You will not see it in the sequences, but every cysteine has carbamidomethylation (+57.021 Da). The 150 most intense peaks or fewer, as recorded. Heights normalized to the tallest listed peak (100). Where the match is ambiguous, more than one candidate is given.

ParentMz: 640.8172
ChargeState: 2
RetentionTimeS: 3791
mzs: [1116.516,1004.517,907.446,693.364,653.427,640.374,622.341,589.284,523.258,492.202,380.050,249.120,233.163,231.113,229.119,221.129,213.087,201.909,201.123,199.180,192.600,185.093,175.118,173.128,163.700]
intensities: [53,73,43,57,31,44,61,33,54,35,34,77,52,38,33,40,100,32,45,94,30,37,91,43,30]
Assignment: EFPDVAVFSGGR (99%)
Monoisotopic mass: 1279.6197 Da
Backbone bonds with an ion: 6 of 11
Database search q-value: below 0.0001
Protein: Dormancy associated translation inhibitor (Rv0079, P9WMA9)
Location: 20-31
Order taken from the database: E1-F2, D4-V5, F8-G11
Annotated peaks: 175.118 -> y1, 249.120 -> a2, 523.258 -> y5, 622.341 -> y6, 693.364 -> y7, 907.446 -> y9, 1004.517 -> y10

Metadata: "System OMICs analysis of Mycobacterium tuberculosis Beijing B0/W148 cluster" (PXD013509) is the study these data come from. The sample derives from Mycobacterium tuberculosis. Experimental condition: material: cells; medium: Middlebrook 7H9 with OADC; extract: whole-cell lysate, in-gel trypsin digest. Cleaved with trypsin. Instrument = Q Exactive.